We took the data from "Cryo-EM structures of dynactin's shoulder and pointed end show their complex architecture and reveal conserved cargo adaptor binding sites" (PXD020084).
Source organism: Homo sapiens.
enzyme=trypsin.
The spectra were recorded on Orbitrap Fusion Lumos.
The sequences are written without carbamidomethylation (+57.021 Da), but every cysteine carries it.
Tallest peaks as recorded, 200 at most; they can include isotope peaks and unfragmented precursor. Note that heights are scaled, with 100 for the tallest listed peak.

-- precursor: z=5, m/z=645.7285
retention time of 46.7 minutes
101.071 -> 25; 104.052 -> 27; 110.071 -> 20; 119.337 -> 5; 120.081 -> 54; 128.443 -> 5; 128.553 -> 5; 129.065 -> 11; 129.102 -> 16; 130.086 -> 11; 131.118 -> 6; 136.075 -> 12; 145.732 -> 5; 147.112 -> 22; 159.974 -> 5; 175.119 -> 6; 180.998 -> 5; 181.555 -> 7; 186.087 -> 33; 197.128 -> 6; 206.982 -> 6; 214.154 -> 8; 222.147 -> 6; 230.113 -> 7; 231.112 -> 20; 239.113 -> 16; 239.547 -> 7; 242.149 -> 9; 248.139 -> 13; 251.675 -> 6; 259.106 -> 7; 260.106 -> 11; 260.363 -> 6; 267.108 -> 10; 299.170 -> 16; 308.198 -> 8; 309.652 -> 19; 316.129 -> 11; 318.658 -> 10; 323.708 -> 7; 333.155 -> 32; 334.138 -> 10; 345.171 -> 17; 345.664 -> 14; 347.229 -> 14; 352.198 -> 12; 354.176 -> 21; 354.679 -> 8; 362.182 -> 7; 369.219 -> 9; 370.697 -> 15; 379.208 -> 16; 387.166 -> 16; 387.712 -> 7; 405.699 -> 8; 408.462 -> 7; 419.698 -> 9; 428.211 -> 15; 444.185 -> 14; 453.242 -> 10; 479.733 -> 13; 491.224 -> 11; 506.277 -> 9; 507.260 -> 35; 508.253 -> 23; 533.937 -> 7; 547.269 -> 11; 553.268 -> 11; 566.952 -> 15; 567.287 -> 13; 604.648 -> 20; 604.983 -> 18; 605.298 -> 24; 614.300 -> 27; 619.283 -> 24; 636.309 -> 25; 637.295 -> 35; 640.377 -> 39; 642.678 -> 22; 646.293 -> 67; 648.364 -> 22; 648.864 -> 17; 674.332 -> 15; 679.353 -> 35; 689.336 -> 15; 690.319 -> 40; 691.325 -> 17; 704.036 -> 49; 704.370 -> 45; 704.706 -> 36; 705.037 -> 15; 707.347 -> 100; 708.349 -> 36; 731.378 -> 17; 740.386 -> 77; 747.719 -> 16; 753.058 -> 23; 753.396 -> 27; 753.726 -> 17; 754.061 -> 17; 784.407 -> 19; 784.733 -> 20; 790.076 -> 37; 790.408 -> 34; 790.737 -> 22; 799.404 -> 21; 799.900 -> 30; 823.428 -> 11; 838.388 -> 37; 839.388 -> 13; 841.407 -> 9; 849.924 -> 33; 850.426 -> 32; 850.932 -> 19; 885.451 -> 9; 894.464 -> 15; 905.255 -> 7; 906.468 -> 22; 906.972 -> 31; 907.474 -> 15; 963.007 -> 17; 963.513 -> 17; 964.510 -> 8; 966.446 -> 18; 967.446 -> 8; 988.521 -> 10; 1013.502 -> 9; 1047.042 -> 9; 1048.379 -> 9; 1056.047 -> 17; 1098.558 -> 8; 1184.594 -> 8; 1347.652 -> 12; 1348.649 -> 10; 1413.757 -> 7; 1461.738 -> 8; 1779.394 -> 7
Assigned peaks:
147.11,y1
347.23,y3
533.94,y14^3+
906.47,y24^3+
242.15,b2
379.21,b3
508.25,b4
636.31,b5
318.66,b5^2+
707.35,b6
354.18,b6^2+
838.39,b7
419.70,b7^2+
966.45,b8
129.10,y1-H2O
130.09,y1-NH3
362.18,b3-NH3
491.22,b4-NH3
619.28,b5-NH3
309.65,b5-H2O^2+
689.34,b6-H2O
690.32,b6-NH3
345.17,b6-H2O^2+
345.66,b6-NH3^2+
101.07,a1
214.15,a2
679.35,a6
299.17,int(GQL)
333.16,int(QFG)
352.20,int(LTH)
104.05,Imm-M
110.07,Imm-H
120.08,Imm-F
354.68,b6^2+ iso1
691.33,b6-NH3 iso1
708.35,b6 iso1
839.39,b7 iso1
967.45,b8 iso1
Shortlist:
1. QLHEQAMQFGQLLTHLDTTQQMIANSLK (prob. 0.90)
Elemental formula: C139H226N40O44S2; Theoretical neutral mass: 3223.6118 Da; Precursor mass error: -1.8 ppm; Intensity explained: 33%; Bonds covered: 10 of 27